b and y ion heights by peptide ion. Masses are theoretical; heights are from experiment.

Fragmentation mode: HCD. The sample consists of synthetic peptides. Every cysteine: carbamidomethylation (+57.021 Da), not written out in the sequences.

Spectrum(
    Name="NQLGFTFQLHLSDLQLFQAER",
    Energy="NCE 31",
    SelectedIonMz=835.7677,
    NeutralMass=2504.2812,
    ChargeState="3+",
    mzs=[175.119, 243.109, 252.132, 304.162, 356.193, 375.199, 413.214, 503.257, 650.326, 728.881, 763.410, 785.423, 849.452, 891.468, 922.986, 973.510, 1004.552, 1047.044, 1075.555, 1119.579, 1132.097, 1206.611, 1319.695, 1456.754, 1569.838],
    intensities=[19, 100, 2, 2, 34, 8, 3, 12, 23, 13, 15, 6, 5, 14, 14, 17, 19, 17, 65, 11, 39, 36, 25, 23, 6],
    label=["y1", "b2", "y4^2", "y2", "b3", "y3", "b4", "y4", "y5", "y12^2", "y6", "y13^2", "y14^2", "y7", "y15^2", "y16^2", "y8", "y17^2", "y18^2", "y9", "y19^2", "y10", "y11", "y12", "y13"]
)

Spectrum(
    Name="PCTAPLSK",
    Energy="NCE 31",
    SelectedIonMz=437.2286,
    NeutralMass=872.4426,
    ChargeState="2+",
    mzs=[147.113, 234.145, 258.091, 347.229, 359.138, 388.702, 430.175, 444.282, 515.319, 527.228, 616.366, 640.312, 776.397],
    intensities=[60, 62, 59, 6, 13, 7, 48, 84, 23, 9, 84, 9, 100],
    label=["y1", "y2", "b2", "y3", "b3", "y7^2", "b4", "y4", "y5", "b5", "y6", "b6", "y7"]
)

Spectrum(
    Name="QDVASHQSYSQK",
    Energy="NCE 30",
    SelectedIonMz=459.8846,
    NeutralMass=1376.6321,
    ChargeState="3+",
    mzs=[147.113, 244.093, 362.203, 439.212, 482.728, 518.246, 567.781, 612.299, 625.294, 740.357, 877.416],
    intensities=[31, 8, 13, 33, 50, 100, 15, 27, 18, 26, 6],
    label=["y1", "b2", "y3", "y7^2", "y8^2", "y9^2", "y10^2", "y5", "y11^2", "y6", "y7"]
)

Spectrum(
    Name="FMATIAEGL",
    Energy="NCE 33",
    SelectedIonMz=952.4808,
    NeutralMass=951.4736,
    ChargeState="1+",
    mzs=[132.102, 189.123, 279.116, 350.153, 451.201, 564.285],
    intensities=[6, 9, 100, 49, 41, 8],
    label=["y1", "y2", "b2", "b3", "b4", "b5"]
)

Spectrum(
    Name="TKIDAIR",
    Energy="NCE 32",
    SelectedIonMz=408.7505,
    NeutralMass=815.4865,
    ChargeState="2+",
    mzs=[175.119, 230.150, 288.203, 343.234, 358.227, 359.240, 458.261, 474.267, 529.298, 587.351, 715.446],
    intensities=[19, 17, 2, 7, 11, 28, 1, 41, 1, 100, 3],
    label=["y1", "b2", "y2", "b3", "y6^2", "y3", "b4", "y4", "b5", "y5", "y6"]
)

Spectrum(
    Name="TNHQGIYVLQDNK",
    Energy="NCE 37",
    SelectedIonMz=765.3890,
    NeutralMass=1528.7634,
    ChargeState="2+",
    mzs=[147.113, 216.098, 261.156, 353.157, 376.183, 457.230, 481.215, 504.241, 538.237, 617.325, 635.315, 651.321, 657.844, 716.394, 814.384, 879.457, 913.453, 992.541, 1026.537, 1049.563, 1177.621, 1314.680],
    intensities=[34, 8, 96, 100, 47, 2, 32, 32, 34, 60, 7, 40, 6, 23, 36, 25, 23, 4, 7, 25, 9, 2],
    label=["y1", "b2", "y2", "b3", "y3", "b8^2", "b4", "y4", "b5", "y5", "b11^2", "b6", "y11^2", "y6", "b7", "y7", "b8", "y8", "b9", "y9", "y10", "y11"]
)

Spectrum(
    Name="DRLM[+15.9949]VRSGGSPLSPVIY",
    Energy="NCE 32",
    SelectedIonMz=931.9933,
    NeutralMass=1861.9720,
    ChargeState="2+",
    mzs=[182.081, 272.135, 295.165, 385.219, 491.286, 538.269, 578.318, 643.338, 686.854, 735.380, 784.914, 788.455, 841.456, 874.480, 932.509, 1232.663],
    intensities=[1, 2, 4, 1, 6, 1, 2, 1, 3, 1, 7, 2, 7, 13, 100, 1],
    label=["y1", "b2", "y2", "b3", "y4", "b10^2", "y5", "b12^2", "b13^2", "b14^2", "b15^2", "y7", "b16^2", "y16^2", "y9", "y12"]
)

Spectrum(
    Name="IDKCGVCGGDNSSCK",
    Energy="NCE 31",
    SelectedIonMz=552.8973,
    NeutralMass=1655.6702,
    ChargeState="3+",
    mzs=[147.113, 229.118, 287.636, 298.129, 307.143, 337.171, 355.642, 357.213, 384.153, 394.175, 412.664, 417.186, 445.697, 481.208, 492.679, 517.244, 531.721, 574.265, 588.742, 595.250, 632.258, 650.739, 673.334, 710.277, 714.787, 755.790, 767.299, 772.300, 824.320, 833.364, 947.407, 984.351, 1062.434, 1083.419, 1140.441, 1300.471],
    intensities=[17, 26, 1, 1, 26, 3, 1, 3, 1, 26, 3, 2, 1, 28, 37, 8, 3, 11, 1, 39, 1, 8, 23, 18, 47, 2, 31, 100, 80, 2, 1, 41, 1, 3, 11, 8],
    label=["y1", "b2", "b5^2", "y5^2", "y2", "b6^2", "y6^2", "b3", "y7^2", "y3", "y8^2", "b7^2", "b8^2", "y4", "y9^2", "b4", "b10^2", "b5", "b11^2", "y5", "b12^2", "y12^2", "b6", "y6", "y13^2", "b14^2", "y7", "y14^2", "y8", "b7", "b9", "y9", "b10", "y10", "y11", "y12"]
)

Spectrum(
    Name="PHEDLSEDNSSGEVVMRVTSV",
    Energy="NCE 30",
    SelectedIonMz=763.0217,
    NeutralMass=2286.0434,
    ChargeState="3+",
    mzs=[118.086, 205.118, 235.119, 306.166, 364.162, 462.191, 479.188, 519.212, 561.336, 562.728, 592.273, 679.305, 692.376, 791.444, 808.347, 890.513, 923.374, 941.915, 991.450, 1019.555, 1037.417, 1041.974, 1076.577, 1124.449, 1163.609, 1250.641, 1268.503, 1397.545],
    intensities=[8, 27, 33, 4, 8, 5, 16, 8, 22, 14, 26, 15, 61, 100, 12, 48, 24, 12, 5, 17, 17, 5, 39, 10, 24, 6, 3, 10],
    label=["y1", "y2", "b2", "y3", "b3", "b8^2", "b4", "b9^2", "y5", "b10^2", "b5", "b6", "y6", "y7", "b7", "y8", "b8", "b17^2", "b18^2", "y9", "b9", "b19^2", "y10", "b10", "y11", "y12", "b12", "b13"]
)

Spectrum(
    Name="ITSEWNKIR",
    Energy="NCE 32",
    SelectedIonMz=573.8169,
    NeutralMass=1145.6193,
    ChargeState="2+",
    mzs=[175.119, 215.139, 288.203, 302.171, 358.714, 416.298, 423.235, 431.214, 466.751, 486.761, 517.275, 530.341, 617.293, 716.420, 731.336, 845.463, 859.431, 932.495, 972.515, 1033.542],
    intensities=[13, 22, 8, 1, 8, 7, 7, 3, 44, 1, 72, 22, 1, 45, 1, 22, 2, 100, 2, 44],
    label=["y1", "b2", "y2", "b3", "y5^2", "y3", "y6^2", "b4", "y7^2", "b8^2", "y8^2", "y4", "b5", "y5", "b6", "y6", "b7", "y7", "b8", "y8"]
)

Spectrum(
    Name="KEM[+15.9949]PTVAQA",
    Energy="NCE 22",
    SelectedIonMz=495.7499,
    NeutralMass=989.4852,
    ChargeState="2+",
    mzs=[218.114, 289.151, 302.144, 351.678, 387.197, 388.219, 405.180, 451.226, 586.320, 603.281, 702.349, 773.386, 901.445],
    intensities=[23, 15, 5, 5, 57, 2, 22, 34, 11, 9, 100, 83, 10],
    label=["y2", "y3", "b5^2", "b6^2", "b7^2", "y4", "b3", "b8^2", "y6", "b5", "b6", "b7", "b8"]
)

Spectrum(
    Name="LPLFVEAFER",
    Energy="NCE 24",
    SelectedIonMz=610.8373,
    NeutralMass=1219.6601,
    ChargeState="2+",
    mzs=[175.119, 211.144, 304.162, 324.228, 451.230, 471.297, 505.769, 522.267, 554.295, 570.365, 651.310, 699.408, 750.378, 897.446, 1010.531, 1107.583],
    intensities=[9, 31, 3, 16, 4, 15, 6, 9, 100, 9, 19, 6, 27, 23, 19, 6],
    label=["y1", "b2", "y2", "b3", "y3", "b4", "y8^2", "y4", "y9^2", "b5", "y5", "b6", "y6", "y7", "y8", "y9"]
)

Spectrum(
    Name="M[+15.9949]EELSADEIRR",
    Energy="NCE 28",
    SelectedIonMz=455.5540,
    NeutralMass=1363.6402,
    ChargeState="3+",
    mzs=[166.114, 175.119, 222.656, 277.085, 287.177, 331.220, 344.690, 380.209, 406.128, 423.725, 444.304, 480.267, 519.212, 544.788, 573.347, 609.310, 688.374, 792.308, 846.443],
    intensities=[1, 8, 15, 12, 27, 1, 5, 22, 9, 76, 2, 89, 1, 100, 3, 45, 1, 1, 1],
    label=["y2^2", "y1", "y3^2", "b2", "y4^2", "y2", "y5^2", "y6^2", "b3", "y7^2", "y3", "y8^2", "b4", "y9^2", "y4", "y10^2", "y5", "b7", "y7"]
)

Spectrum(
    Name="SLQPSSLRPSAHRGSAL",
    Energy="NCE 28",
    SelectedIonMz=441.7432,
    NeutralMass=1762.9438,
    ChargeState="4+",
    mzs=[132.102, 201.123, 203.139, 320.680, 329.182, 356.198, 388.891, 417.902, 426.235, 446.913, 448.241, 473.260, 479.264, 503.294, 526.291, 527.288, 582.833, 626.349, 640.353, 669.865, 711.390, 718.392, 798.422, 895.474],
    intensities=[9, 18, 1, 3, 4, 1, 1, 3, 2, 6, 3, 3, 58, 2, 10, 3, 13, 36, 5, 100, 1, 10, 1, 6],
    label=["y1", "b2", "y2", "y6^2", "b3", "y7^2", "y11^3", "y12^3", "b4", "y13^3", "y9^2", "b13^3", "y14^3", "y5", "y10^2", "b10^2", "y11^2", "y12^2", "y6", "y13^2", "y7", "y14^2", "y8", "y9"]
)